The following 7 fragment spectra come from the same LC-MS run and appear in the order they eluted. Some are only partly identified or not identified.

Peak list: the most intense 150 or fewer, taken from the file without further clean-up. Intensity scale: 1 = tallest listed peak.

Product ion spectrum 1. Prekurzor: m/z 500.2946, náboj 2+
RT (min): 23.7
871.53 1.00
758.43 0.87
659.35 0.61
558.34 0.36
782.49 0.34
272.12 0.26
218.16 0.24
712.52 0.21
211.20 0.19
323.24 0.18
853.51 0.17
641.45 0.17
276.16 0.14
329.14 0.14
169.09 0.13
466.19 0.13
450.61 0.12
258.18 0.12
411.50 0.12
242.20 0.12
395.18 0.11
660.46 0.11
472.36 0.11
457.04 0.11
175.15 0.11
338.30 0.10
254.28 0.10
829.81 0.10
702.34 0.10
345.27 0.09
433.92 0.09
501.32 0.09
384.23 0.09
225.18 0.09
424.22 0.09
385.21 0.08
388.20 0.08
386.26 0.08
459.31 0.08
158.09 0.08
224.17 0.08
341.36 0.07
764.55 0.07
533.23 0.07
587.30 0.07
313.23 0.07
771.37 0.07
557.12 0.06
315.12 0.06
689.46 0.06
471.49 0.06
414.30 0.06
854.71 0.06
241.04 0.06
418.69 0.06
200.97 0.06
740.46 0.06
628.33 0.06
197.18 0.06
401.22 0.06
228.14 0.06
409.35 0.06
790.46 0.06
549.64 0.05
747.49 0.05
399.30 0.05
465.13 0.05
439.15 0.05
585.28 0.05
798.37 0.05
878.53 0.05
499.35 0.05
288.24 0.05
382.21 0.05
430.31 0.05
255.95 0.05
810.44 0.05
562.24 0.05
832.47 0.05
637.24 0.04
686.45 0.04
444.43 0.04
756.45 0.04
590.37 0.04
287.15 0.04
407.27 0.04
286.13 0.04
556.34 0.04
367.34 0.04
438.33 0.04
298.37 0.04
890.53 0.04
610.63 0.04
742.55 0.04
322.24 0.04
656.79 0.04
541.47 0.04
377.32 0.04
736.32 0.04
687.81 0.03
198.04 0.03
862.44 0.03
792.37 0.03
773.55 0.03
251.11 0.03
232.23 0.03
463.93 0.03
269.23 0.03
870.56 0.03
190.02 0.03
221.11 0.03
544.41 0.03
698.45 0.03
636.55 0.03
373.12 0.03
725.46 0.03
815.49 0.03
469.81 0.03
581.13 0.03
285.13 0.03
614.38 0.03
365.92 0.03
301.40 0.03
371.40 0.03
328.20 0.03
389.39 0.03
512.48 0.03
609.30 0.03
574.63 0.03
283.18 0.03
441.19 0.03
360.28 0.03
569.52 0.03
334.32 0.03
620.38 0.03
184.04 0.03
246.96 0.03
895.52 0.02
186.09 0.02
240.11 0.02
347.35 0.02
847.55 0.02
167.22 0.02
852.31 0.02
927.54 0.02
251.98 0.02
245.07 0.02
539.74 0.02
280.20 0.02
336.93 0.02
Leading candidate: KLVTPNEAK, probability 0.85
Peaks accounted for: 218.16 -> y_2, 558.34 -> y_5, 659.35 -> y_6, 758.43 -> y_7, 871.53 -> y_8, 242.20 -> b_2, 341.36 -> b_3, 782.49 -> b_7, 853.51 -> b_8, 740.46 -> y_7-H2O, 224.17 -> b_2-H2O, 225.18 -> b_2-NH3, 323.24 -> b_3-H2O, 424.22 -> b_4-H2O, 660.46 -> y_6 13C, 854.71 -> b_8 13C

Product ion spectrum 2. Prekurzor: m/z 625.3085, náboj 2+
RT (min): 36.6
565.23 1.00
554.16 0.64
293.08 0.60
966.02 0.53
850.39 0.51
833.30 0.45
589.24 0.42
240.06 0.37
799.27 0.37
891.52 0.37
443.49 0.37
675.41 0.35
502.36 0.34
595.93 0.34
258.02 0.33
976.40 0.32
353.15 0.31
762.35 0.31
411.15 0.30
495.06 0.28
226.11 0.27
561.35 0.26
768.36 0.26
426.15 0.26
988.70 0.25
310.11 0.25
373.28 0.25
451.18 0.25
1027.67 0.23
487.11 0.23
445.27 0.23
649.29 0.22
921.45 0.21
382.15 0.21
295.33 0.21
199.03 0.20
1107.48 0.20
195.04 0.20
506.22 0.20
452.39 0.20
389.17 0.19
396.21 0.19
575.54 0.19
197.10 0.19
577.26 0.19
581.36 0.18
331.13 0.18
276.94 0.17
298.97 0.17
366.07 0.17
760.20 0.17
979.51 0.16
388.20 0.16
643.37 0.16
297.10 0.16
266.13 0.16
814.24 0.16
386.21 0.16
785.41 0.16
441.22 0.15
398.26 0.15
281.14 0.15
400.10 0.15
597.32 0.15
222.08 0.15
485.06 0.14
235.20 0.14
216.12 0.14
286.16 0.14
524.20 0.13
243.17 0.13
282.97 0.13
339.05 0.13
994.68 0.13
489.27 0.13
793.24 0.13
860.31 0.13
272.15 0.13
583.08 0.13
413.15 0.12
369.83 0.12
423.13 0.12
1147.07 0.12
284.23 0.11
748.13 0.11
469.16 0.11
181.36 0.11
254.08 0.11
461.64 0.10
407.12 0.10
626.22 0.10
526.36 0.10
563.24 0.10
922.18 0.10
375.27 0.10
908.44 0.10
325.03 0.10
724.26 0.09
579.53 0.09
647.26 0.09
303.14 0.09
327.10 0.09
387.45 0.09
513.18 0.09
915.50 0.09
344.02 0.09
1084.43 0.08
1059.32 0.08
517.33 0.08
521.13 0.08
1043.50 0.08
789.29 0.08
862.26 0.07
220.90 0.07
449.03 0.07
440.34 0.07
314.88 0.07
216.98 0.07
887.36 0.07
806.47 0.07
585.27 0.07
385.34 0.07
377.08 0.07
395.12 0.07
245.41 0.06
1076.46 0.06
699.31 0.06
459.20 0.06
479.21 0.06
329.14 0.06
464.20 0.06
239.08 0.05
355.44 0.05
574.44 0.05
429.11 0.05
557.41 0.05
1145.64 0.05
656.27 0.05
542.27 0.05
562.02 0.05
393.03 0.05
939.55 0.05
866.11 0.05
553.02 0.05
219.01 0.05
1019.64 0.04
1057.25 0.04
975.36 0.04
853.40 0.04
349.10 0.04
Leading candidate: AAEGASSSSDIVR, probability 0.95
Peaks accounted for: 502.36 -> y_4, 589.24 -> y_5, 850.39 -> y_8, 921.45 -> y_9, 1107.48 -> y_11, 554.16 -> y_11++, 272.15 -> b_3, 329.14 -> b_4, 400.10 -> b_5, 487.11 -> b_6, 976.40 -> b_11, 254.08 -> b_3-H2O, 469.16 -> b_6-H2O, 459.20 -> a_6, 382.15 -> b_5-H2O or y_7++

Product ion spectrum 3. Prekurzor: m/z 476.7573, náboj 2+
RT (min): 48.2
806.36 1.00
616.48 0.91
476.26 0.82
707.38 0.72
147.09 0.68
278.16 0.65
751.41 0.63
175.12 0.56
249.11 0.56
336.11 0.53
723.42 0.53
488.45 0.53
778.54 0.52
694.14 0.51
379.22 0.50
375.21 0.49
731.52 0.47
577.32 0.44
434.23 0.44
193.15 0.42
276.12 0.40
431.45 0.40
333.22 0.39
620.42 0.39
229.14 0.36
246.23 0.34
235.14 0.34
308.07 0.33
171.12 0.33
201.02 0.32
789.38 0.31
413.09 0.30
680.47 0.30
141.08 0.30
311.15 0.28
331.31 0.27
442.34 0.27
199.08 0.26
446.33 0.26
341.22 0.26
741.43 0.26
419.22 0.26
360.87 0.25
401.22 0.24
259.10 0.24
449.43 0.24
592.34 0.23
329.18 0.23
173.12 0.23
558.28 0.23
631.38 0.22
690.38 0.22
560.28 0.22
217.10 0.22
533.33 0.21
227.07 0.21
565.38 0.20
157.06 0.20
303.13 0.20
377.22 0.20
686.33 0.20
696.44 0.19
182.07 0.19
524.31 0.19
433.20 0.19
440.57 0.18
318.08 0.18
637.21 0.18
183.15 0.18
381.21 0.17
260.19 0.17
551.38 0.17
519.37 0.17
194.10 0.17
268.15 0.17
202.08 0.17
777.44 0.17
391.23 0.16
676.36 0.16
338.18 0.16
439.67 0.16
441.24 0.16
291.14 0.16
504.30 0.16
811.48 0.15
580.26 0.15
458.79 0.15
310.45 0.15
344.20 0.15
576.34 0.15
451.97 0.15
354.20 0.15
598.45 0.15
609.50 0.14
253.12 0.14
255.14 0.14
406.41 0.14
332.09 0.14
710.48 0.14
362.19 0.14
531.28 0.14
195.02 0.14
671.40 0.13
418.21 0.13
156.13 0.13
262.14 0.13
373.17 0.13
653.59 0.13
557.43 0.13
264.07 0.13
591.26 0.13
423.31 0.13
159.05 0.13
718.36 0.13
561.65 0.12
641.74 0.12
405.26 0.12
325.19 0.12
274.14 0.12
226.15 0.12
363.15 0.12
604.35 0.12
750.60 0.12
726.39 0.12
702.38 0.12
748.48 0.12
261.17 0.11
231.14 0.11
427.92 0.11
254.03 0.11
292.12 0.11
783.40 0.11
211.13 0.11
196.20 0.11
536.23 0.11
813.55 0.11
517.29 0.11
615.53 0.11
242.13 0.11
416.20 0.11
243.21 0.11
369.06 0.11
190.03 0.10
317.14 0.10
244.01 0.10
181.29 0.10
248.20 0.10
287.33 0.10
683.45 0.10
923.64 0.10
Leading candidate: no peptide assigned

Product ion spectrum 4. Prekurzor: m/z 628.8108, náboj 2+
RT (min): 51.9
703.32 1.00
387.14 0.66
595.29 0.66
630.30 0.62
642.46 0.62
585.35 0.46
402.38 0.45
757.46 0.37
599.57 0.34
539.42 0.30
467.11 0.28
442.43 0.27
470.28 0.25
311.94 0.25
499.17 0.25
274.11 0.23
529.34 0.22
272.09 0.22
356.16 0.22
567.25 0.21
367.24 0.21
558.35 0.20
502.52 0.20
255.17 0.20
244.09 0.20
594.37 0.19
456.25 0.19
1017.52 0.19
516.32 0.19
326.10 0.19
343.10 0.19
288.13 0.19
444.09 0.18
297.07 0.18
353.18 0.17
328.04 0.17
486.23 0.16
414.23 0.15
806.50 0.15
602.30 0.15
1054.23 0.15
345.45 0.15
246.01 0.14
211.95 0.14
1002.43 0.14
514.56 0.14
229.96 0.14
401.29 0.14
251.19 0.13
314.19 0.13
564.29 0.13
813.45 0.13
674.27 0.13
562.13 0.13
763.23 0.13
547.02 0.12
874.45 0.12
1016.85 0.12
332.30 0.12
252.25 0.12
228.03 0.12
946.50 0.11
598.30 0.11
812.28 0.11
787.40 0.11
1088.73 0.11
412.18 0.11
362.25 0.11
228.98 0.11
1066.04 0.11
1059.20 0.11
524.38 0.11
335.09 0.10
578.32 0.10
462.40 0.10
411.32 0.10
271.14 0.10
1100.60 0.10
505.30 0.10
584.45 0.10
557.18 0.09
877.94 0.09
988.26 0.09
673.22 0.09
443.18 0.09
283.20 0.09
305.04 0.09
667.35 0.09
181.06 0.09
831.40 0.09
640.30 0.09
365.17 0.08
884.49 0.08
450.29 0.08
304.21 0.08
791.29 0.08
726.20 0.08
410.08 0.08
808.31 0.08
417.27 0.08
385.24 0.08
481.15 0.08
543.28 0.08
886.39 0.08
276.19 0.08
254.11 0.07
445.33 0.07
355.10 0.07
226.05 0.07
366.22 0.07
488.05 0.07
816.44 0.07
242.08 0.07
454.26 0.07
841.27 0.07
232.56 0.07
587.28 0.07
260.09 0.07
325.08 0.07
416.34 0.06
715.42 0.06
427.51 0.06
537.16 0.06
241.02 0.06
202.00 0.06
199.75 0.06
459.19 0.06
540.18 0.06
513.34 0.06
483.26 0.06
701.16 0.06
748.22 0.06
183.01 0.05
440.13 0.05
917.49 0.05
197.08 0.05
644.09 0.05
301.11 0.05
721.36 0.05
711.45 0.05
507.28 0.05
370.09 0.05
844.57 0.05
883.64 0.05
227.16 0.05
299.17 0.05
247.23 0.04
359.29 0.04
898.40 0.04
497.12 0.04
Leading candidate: no peptide assigned

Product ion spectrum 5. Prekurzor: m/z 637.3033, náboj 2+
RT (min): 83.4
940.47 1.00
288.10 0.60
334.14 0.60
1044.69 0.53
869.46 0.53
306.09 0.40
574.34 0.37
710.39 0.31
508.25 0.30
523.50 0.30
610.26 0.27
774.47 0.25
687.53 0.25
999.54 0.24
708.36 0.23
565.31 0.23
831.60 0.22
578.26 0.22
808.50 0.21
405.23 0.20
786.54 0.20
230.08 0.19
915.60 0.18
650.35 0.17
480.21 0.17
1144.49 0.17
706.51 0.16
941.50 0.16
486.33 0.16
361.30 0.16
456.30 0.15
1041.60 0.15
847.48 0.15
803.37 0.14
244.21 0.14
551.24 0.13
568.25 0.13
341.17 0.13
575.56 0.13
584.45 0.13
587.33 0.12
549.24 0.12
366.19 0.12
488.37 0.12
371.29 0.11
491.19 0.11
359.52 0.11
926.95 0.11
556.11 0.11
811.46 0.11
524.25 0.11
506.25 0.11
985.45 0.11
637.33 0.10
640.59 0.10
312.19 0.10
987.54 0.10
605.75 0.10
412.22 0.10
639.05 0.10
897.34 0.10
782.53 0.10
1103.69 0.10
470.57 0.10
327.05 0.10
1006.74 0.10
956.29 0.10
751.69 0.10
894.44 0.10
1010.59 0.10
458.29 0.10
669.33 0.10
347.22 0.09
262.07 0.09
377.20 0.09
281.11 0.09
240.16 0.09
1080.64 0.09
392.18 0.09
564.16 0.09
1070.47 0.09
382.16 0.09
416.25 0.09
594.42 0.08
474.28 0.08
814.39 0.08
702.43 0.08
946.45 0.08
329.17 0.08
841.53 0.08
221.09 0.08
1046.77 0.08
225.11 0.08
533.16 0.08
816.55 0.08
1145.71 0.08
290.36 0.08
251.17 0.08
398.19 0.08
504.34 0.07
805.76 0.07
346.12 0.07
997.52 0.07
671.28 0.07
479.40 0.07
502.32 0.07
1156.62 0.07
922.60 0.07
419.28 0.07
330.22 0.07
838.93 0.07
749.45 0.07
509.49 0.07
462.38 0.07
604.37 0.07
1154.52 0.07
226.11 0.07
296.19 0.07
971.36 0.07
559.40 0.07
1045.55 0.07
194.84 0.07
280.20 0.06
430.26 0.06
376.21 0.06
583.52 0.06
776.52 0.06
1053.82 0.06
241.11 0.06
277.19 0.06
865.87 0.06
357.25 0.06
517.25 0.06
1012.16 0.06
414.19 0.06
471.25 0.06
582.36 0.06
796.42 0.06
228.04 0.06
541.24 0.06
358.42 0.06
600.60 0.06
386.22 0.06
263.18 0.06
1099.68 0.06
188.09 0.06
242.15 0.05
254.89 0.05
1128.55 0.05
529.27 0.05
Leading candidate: FWAYQSDTQK, probability 0.90
Peaks accounted for: 376.21 -> y_3, 491.19 -> y_4, 578.26 -> y_5, 706.51 -> y_6, 869.46 -> y_7, 940.47 -> y_8, 334.14 -> b_2, 405.23 -> b_3, 568.25 -> b_4, 999.54 -> b_8, 474.28 -> y_4-NH3, 306.09 -> a_2, 377.20 -> a_3, 941.50 -> y_8 13C

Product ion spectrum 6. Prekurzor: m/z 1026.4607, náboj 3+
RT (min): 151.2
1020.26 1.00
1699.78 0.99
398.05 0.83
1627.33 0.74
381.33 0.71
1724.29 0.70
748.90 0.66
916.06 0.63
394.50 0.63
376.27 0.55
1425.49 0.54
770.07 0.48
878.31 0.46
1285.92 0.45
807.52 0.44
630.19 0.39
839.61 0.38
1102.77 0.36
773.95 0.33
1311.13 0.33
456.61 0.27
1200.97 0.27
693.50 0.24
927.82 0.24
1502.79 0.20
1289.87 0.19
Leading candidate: no peptide assigned

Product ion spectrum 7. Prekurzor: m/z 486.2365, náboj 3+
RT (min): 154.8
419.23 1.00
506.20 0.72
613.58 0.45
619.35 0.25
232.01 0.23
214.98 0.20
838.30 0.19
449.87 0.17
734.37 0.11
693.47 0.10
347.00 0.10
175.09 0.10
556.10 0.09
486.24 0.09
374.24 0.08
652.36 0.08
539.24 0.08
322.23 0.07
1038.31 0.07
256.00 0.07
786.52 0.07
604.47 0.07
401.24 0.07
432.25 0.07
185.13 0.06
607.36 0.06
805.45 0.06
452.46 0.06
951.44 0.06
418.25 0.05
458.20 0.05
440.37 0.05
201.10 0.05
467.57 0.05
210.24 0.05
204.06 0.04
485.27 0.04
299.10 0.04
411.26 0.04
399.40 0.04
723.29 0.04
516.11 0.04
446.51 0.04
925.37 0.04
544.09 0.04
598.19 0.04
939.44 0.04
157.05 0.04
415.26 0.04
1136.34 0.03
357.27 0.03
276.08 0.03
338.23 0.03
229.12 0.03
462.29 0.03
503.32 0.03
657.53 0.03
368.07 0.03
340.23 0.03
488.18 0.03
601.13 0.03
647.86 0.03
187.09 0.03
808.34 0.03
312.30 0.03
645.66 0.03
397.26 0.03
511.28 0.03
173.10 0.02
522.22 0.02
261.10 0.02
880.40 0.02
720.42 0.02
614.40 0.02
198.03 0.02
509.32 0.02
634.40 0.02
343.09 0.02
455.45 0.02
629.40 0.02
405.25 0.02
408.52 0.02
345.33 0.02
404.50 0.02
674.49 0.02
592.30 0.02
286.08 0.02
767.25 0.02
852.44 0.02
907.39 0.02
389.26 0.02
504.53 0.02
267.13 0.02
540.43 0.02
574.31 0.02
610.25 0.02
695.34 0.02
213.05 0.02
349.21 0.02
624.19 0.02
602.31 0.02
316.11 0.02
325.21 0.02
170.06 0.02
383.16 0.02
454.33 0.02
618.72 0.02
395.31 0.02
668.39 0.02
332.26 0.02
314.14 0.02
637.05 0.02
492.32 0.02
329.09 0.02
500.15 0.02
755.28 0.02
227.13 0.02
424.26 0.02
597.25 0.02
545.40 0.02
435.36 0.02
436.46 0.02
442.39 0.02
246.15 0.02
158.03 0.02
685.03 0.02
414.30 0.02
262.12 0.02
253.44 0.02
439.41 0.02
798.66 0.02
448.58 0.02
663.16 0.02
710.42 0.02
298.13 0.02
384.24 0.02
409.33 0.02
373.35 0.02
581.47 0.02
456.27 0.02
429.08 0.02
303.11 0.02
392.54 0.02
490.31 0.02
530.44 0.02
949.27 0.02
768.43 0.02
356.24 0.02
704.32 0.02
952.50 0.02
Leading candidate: unidentified

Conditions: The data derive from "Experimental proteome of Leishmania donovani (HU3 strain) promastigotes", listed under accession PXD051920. In terms of species, the sample is from Leishmania donovani. Experimental condition: strain: HU3; material: promastigote cells; time: mid-logarithmic growth phase; medium: RPMI with 10% fetal bovine serum and hemin. The peptides result from digestion with trypsin. Data acquired on LTQ Orbitrap Velos. The fragment scans are low resolution (about ±0.5 m/z).